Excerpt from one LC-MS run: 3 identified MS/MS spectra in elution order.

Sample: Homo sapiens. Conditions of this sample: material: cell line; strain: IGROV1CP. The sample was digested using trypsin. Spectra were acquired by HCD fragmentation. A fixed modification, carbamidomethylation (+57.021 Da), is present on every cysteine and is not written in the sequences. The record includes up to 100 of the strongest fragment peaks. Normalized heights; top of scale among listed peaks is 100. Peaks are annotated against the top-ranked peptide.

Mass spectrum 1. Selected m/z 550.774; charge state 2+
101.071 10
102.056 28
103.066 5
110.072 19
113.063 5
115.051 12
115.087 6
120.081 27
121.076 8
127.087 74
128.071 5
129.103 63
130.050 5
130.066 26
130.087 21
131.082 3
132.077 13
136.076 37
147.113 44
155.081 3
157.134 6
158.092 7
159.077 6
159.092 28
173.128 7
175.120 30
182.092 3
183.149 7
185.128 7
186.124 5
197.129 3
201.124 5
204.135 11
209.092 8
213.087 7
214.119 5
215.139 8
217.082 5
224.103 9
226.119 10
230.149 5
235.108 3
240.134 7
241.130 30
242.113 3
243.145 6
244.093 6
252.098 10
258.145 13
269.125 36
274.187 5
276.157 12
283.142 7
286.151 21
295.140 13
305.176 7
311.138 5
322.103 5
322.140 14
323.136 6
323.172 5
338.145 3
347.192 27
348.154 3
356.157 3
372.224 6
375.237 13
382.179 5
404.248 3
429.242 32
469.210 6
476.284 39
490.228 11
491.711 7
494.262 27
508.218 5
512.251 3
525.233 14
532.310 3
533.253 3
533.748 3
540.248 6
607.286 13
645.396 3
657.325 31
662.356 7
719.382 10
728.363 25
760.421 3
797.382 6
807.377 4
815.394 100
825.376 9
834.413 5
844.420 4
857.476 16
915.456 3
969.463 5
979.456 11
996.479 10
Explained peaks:
* 147.113 = y1 +K
* 276.157 = y2 +E
* 347.192 = y3 +A
* 494.262 = y4 +F
* 657.325 = y5 +Y
* 728.363 = y6 +A
* 815.394 = y7 +S
* 286.151 = b2 +[Carbamyl]-NK
* 607.286 = b5 +SAY
* 129.103 = y1-H2O
* 130.087 = y1-NH3
* 258.145 = y2-H2O
* 797.382 = y7-H2O
* 269.125 = b2-NH3
* 356.157 = b3-NH3
* 295.140 = b5-H2O++
* 807.377 = b7-H2O
* 469.210 = b8-NH3++
* 322.140 = SAY internal
* 348.154 = FAE internal
* 382.179 = AYF internal
* 102.056 = imm. E
* 120.081 = imm. F
* 136.076 = imm. Y
Peptide: [Carbamyl]-NKSAYFAEK, near certain, 99%
Share of listed intensity explained: 45% | Protein: Annexin A4 (ANXA4, P09525) | Residues the ladder does not order: N1-K2

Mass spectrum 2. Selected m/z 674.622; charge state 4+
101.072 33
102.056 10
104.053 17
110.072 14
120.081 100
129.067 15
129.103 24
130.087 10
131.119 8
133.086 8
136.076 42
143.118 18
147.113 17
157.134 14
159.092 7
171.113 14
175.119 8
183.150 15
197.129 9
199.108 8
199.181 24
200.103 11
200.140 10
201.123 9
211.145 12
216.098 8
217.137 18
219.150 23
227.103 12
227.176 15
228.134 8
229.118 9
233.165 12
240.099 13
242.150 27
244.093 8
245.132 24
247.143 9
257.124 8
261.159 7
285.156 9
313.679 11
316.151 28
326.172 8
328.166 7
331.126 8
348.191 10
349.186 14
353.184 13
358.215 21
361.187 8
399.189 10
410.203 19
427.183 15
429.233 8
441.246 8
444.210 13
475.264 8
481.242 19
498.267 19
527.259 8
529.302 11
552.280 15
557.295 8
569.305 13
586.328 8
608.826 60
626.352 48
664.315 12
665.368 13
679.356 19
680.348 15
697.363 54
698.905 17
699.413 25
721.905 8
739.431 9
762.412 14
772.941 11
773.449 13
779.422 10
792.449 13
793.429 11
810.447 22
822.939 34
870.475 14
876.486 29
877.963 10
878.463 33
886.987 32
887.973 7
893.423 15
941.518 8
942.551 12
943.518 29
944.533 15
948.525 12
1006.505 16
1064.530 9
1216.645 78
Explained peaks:
* 147.113 = y1 +K
* 527.259 = y4 +HQD
* 664.315 = y5 +H
* 893.423 = y7 +TQ
* 1006.505 = y8 +L
* 1216.645 = y10 +PI
* 608.826 = y10++
* 665.368 = y11++ +L
* 721.905 = y12++ +L
* 779.422 = y13++ +D
* 822.939 = y14++ +S
* 943.518 = y16++ +LQ
* 257.124 = b2 +QQ
* 498.267 = b5 +LGA
* 569.305 = b6 +A
* 697.363 = b7 +Q
* 810.447 = b8 +I
* 129.103 = y1-H2O
* 130.087 = y1-NH3
* 877.963 = y15-H2O++
* 878.463 = y15-NH3++
* 240.099 = b2-NH3
* 353.184 = b3-NH3
* 410.203 = b4-NH3
* 481.242 = b5-NH3
* 552.280 = b6-NH3
* 679.356 = b7-H2O
* 101.072 = a1
* 200.103 = GAA internal
* 242.150 = LGA internal
* 316.151 = SDL internal
* 331.126 = QSD internal
* 429.233 = SDLL internal
* 444.210 = LQSD internal
* 110.072 = imm. H
Peptide: QQLGAAQILQSDLLPILTQHHQDK, near certain, 99%
Share of listed intensity explained: 43% | Protein: Protein timeless homolog (TIMELESS, Q9UNS1) | Residues the ladder does not order: L3-A5, L9-Q10, P15-I16, T18-Q19, H21-D23

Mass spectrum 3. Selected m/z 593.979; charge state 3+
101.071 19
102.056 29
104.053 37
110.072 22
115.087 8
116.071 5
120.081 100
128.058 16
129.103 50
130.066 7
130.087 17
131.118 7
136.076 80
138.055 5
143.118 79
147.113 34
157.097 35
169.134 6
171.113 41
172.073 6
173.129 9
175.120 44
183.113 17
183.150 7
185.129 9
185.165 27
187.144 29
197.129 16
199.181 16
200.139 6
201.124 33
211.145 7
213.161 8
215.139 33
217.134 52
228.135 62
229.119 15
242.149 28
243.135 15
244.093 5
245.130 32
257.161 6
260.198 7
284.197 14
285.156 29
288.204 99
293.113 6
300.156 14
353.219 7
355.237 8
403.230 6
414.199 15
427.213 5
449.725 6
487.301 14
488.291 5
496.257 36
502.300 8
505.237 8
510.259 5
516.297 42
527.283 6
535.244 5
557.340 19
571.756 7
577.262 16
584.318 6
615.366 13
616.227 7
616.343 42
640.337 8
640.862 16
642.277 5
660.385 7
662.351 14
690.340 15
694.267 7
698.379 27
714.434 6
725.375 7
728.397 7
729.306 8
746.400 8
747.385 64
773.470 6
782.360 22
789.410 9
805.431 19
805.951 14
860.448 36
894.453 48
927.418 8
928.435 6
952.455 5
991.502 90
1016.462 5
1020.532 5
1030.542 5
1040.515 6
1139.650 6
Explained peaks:
* 175.120 = y1 +R
* 288.204 = y2 +L
* 403.230 = y3 +D
* 502.300 = y4 +V
* 616.343 = y5 +N
* 747.385 = y6 +M
* 894.453 = y7 +F
* 991.502 = y8 +P
* 496.257 = y8++
* 228.135 = b2 +IN
* 285.156 = b3 +G
* 527.283 = b5 +IE
* 789.410 = b7 +YV
* 510.259 = b5-NH3
* 200.139 = a2
* 257.161 = a3
* 300.156 = GIE internal
* 414.199 = NGIE internal
* 102.056 = imm. E
* 104.053 = imm. M
* 120.081 = imm. F
* 136.076 = imm. Y
Peptide: INGIEYVPFMNVDLR, near certain, 99%
Share of listed intensity explained: 41% | Protein: Calpain-7 (CAPN7, Q9Y6W3) | Residues the ladder does not order: I1-N2, I4-E5, Y6-V7